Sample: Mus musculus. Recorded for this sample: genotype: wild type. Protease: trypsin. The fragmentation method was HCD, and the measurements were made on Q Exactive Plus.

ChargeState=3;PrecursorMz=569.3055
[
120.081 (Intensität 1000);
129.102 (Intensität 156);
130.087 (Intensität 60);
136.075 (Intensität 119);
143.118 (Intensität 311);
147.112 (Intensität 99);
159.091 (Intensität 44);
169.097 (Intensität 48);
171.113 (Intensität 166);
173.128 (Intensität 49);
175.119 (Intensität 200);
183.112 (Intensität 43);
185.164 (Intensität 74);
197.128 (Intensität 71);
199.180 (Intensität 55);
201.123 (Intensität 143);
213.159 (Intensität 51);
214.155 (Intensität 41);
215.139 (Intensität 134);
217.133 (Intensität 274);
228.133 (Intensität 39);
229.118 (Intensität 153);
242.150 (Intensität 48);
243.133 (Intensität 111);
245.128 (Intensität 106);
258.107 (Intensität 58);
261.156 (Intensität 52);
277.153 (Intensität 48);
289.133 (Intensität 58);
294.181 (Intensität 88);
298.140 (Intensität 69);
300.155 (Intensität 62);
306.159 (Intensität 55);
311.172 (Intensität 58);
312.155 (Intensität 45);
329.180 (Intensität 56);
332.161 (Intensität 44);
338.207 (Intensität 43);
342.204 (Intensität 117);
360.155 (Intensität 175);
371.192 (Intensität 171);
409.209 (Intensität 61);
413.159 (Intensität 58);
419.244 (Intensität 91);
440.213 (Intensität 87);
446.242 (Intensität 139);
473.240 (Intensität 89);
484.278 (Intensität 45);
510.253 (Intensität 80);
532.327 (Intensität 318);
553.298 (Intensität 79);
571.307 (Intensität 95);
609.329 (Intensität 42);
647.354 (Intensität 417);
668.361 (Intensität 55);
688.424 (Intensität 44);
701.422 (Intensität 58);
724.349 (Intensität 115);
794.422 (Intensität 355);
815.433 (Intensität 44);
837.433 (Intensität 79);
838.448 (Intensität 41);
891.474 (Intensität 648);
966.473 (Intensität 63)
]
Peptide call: LEQISPFPFDLIMR
Confidence in the match: confident
Formula: C80H124N18O21S; Calculated mass: 1704.8909 Da; Precursor mass error: +2.2 ppm; Bonds covered: 12 of 13; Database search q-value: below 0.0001; Protein: 2-oxoglutarate dehydrogenase-like, mitochondrial (Ogdhl, E9Q7L0); Residues: 935-948; Neutral mass: 1704.895 Da; Residues whose order the peaks leave open: L1-E2
Annotation:
y1: 175.12
y2: 306.16
y3: 419.24
y4: 532.33
y5: 647.35
y6: 794.42
y7: 891.47
y7++: 446.24
b2: 243.13
b3: 371.19
b4: 484.28
b5: 571.31
b6: 668.36
b7: 815.43
y2-NH3: 289.13
b5-H2O: 553.30
a2: 215.14
int. IS-CO: 173.13
int. IS-H2O: 183.11
int. IS: 201.12
int. QI-CO: 214.16
int. PF-CO: 217.13
int. DL: 229.12
int. QI: 242.15
int. PF: 245.13
int. EQ: 258.11
int. QIS-H2O: 311.17
int. QIS: 329.18
int. SPF: 332.16
int. DLI: 342.20
int. PFD: 360.16
int. PFDL: 473.24
F immonium: 120.08